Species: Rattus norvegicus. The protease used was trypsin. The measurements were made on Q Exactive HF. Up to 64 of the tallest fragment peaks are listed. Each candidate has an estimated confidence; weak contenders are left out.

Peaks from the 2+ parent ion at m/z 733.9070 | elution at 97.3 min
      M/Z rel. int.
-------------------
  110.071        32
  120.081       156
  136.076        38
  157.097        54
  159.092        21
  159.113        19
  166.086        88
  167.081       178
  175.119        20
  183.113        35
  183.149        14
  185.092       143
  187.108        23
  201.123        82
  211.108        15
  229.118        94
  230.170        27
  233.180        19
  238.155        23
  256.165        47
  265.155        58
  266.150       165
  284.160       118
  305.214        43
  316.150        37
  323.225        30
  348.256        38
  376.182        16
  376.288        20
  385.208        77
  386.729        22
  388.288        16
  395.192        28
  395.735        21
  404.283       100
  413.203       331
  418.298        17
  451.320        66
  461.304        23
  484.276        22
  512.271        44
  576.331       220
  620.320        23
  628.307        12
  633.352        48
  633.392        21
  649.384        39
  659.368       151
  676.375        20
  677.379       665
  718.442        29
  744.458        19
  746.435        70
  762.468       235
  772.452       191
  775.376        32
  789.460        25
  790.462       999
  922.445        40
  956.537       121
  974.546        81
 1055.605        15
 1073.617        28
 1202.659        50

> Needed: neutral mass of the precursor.
That works out to 1465.799 Da: (m/z − 1.00728) × 2.

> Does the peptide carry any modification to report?
Yes. To report: a TMTpro tag on the N-terminus.

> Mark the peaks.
{"y1 +F": 166.09, "y2 +V": 265.16, "b1 +[TMTpro]-V": 404.28, "b2 +G": 461.30, "b3 +D": 576.33, "b4 +T": 677.38, "b5 +I": 790.46, "b7 +PS": 974.55, "b8 +V": 1073.62, "b9 +E": 1202.66, "y3-H2O": 376.18, "b4-H2O": 659.37, "b5-H2O": 772.45, "b7-H2O": 956.54, "b8-H2O": 1055.61, "a1": 376.29, "a4": 649.38, "a5": 762.47, "PS-CO internal": 157.10, "SV-CO internal": 159.11, "PS-H2O internal": 167.08, "PS internal": 185.09, "SV internal": 187.11, "VE-CO internal": 201.12, "VE-H2O internal": 211.11, "VE internal": 229.12, "PSV-H2O internal": 266.15, "PSV internal": 284.16, "SVE internal": 316.15, "PSVE internal": 413.20, "PSVEV internal": 512.27, "imm. F": 120.08, "tag ion": 305.21}

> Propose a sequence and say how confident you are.
[TMTpro]-VGDTIPSVEVF
Estimated probability: 99%

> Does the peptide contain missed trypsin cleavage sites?
No missed sites.